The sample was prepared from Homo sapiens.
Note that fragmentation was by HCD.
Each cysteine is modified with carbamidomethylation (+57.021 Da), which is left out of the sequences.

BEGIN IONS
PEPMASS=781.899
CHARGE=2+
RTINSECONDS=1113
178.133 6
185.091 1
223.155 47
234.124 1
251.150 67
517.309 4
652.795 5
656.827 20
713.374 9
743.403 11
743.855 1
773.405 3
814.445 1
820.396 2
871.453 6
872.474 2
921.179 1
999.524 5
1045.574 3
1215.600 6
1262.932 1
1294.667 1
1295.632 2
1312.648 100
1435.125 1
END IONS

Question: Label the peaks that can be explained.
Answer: [(1312.648, "y12"), (251.150, "b2"), (223.155, "a2"), (656.827, "y12++"), (743.403, "y6"), (713.374, "y13++"), (871.453, "y8"), (1215.600, "y11"), (999.524, "y9"), (517.309, "y4"), (1295.632, "y12-NH3"), (820.396, "b8"), (814.445, "y7"), (185.091, "int(PS)")]

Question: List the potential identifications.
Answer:
#1 HLPSEQGAPETLQR, almost certain, 99%

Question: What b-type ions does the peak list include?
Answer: b2 and b8.